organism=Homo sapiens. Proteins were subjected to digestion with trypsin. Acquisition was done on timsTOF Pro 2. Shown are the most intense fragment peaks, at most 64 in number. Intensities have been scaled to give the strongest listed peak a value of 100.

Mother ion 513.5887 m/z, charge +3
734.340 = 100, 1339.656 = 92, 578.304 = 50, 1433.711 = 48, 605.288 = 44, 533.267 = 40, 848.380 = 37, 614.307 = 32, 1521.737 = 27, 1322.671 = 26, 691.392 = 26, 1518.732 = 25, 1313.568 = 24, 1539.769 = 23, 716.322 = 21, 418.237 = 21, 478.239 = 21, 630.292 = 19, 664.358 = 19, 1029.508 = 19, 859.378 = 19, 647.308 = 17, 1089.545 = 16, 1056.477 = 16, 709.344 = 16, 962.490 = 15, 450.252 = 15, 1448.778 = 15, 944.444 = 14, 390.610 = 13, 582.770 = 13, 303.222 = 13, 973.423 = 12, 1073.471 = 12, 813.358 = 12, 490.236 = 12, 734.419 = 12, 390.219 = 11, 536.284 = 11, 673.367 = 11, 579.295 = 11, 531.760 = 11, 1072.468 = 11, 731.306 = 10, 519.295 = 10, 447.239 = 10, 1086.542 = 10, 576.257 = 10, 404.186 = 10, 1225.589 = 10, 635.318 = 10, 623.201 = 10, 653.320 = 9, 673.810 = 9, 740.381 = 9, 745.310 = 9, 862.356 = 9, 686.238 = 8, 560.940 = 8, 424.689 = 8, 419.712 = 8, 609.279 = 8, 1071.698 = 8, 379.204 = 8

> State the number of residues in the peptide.
Residues: 13.

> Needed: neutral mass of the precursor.
Evaluating 3 × (m/z − 1.00728) gives 1537.744 Da.

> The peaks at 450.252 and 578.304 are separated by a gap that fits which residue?
Spacing 128.052 -> glutamine (Q), residue mass 128.059.

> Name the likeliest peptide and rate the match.
AQLHQINSNDDRK, probability 0.99

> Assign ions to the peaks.
418.237 = y3, 424.689 = y7²⁺, 450.252 = b4, 533.267 = y4, 578.304 = b5, 605.288 = y10-NH3²⁺, 630.292 = y5-NH3, 647.308 = y5, 673.367 = b6-H2O, 691.392 = b6, 716.322 = y6-H2O, 734.340 = y6, 848.380 = y7, 944.444 = y8-NH3, 1089.545 = y9, 1322.671 = y11-NH3, 1339.656 = y11

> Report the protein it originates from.
Calcium-activated chloride channel regulator 2 (CLCA2, Q9UQC9), residues 362 to 374.

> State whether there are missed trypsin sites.
Yes, 1: after R12.

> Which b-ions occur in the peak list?
b4, b5 and b6.